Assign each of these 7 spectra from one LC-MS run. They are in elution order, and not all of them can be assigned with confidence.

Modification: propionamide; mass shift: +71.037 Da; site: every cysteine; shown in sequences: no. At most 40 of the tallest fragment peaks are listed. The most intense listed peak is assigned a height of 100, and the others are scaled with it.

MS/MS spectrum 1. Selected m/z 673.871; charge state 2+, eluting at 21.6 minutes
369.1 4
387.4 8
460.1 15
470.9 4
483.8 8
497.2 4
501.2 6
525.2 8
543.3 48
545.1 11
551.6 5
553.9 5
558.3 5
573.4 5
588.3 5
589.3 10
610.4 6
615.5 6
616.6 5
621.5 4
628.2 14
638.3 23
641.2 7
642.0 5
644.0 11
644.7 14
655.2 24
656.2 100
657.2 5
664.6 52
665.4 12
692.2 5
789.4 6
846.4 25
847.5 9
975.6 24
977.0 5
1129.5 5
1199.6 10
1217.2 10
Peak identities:
  460.1 y4
  573.4 y5
  789.4 y7
  846.4 y8
  975.6 y9
  545.1 y10++
  588.3 y11++
  1199.6 b12
  664.6 p-H2O++
  847.5 y8 13C
Possible peptides:
* LGSLEGSEINKAK picked at isotope +1 (0.99)

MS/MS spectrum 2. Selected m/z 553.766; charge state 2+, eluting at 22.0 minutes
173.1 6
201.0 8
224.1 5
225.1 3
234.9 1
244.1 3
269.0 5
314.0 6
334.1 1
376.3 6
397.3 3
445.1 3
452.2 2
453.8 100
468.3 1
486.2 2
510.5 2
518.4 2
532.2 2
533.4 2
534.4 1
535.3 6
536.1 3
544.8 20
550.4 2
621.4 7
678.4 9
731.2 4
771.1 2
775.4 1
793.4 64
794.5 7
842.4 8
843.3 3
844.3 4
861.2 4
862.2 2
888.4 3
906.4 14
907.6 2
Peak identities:
  376.3 y4
  621.4 y6
  678.4 y7
  793.4 y8
  397.3 y8++
  906.4 y9
  453.8 y9++
  201.0 b2
  731.2 b7
  244.1 y2-H2O
  533.4 y5-NH3
  888.4 y9-H2O
  173.1 a2
  544.8 p-H2O++
  794.5 y8 13C
  907.6 y9 13C
Possible peptides:
* SLLN[+0.9840]GACGGSR (0.99)

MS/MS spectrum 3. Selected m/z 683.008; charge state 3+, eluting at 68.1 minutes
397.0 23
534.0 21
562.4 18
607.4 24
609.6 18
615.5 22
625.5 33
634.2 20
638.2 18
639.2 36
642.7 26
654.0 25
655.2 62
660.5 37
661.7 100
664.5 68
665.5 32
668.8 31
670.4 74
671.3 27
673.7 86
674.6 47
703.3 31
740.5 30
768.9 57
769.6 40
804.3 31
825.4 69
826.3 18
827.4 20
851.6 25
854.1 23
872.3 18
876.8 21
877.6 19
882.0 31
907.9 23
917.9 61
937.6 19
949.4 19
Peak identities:
  851.6 y6
  740.5 y13++
  768.9 y14++
  825.4 y15++
  882.0 y16++
  654.0 y18+++
Possible peptides:
* SPVILGVSEGAGKYM[+15.9949]CGYK picked at isotope +1 (0.85)

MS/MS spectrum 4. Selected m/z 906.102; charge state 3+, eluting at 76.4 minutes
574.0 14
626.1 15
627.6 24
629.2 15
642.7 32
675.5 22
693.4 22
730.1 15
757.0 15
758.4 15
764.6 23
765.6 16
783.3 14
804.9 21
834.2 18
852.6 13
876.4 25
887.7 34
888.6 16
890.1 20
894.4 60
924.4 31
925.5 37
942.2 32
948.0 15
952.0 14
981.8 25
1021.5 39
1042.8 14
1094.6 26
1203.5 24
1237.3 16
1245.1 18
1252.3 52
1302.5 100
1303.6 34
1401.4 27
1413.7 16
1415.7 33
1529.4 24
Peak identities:
  1302.5 y11
  1401.4 y12
  629.2 b6
  1021.5 b19++
  804.9 b15-H2O++
  948.0 b18-H2O++
  1303.6 y11 13C
Possible peptides:
* CKIVGGCANN[+0.9840]VLVDPQTGEELEER (0.15)
* CKIVGGCAN[+0.9840]NVLVDPQTGEELEER (0.15)
* CKIVGGCANNVLVDPQ[+0.9840]TGEELEER (0.10)
The fragments leave the site open.

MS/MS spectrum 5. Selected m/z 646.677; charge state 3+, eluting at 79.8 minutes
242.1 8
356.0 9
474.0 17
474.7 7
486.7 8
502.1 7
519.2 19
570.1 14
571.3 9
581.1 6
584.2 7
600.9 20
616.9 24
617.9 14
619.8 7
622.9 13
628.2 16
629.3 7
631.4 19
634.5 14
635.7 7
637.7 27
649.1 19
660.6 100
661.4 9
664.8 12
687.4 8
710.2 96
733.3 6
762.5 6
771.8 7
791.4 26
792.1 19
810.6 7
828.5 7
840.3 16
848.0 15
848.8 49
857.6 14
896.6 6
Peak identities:
  616.9 y10++
  660.6 y11++
  710.2 y12++
  791.4 y13++
  848.8 y14++
  622.9 y16+++
  242.1 b3
  356.0 b4
  519.2 b5
  502.1 b5-NH3
  474.7 b9-H2O++
Possible peptides:
* AGLNYVSCSPYRVPIAR picked at isotope +1 (0.90)

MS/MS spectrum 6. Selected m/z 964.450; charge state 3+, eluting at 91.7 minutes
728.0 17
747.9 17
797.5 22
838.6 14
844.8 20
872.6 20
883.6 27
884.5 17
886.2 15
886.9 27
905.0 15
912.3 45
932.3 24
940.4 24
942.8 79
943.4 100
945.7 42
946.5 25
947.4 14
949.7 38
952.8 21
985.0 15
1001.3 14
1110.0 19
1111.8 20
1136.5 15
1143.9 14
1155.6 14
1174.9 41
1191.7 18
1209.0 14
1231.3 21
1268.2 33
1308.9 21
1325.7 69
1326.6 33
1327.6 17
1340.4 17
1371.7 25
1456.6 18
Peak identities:
  797.5 y6
  912.3 y7
  728.0 y12++
  1174.9 y19++
  1268.2 y21++
  1325.7 y22++
  1191.7 b20++ or b10-H2O
Possible peptides:
* LQDDAKVM[+15.9949]YEN[+0.9840]IKEDAVDLCYEAK (0.60)

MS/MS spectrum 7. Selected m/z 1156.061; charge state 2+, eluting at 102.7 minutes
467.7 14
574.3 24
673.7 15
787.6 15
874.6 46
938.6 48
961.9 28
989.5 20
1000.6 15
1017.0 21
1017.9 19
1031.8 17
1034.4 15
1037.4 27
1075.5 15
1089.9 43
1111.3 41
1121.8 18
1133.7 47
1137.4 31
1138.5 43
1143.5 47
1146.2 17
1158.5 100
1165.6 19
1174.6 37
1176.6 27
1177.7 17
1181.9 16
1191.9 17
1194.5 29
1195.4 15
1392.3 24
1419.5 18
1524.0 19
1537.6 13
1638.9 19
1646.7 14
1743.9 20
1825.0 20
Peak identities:
  574.3 y6
  673.7 y7
  787.6 y8
  874.6 y9
  1646.7 y16
  1638.9 b15
  1825.0 b17
  1075.5 b10-H2O
Possible peptides:
* M[+15.9949]ITDMGLLTTCGLSNVSN[+0.9840]GAPK (0.45)
* MITDM[+15.9949]GLLTTCGLSNVSN[+0.9840]GAPK (0.15)
The fragments leave the site open.

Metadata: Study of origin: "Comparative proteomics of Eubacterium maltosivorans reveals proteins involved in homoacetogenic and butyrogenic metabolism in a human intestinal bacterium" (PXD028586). Sample source (organism): Eubacterium maltosivorans. Eubacterium maltosivorans, a human intestinal acetogen, was grown on lactate plus acetate, on H2/CO2, or on glucose to find proteins involved in lactate use and in the Wood-Ljungdahl pathway. Cell proteomes from each growth condition (three biological replicates each) were compared. Experimental condition: material: cells; time: late exponential phase. Enzymatic digestion was performed using trypsin. Acquired on LTQ Orbitrap with CID. Fragments were measured at unit resolution, so match them within 0.5 m/z.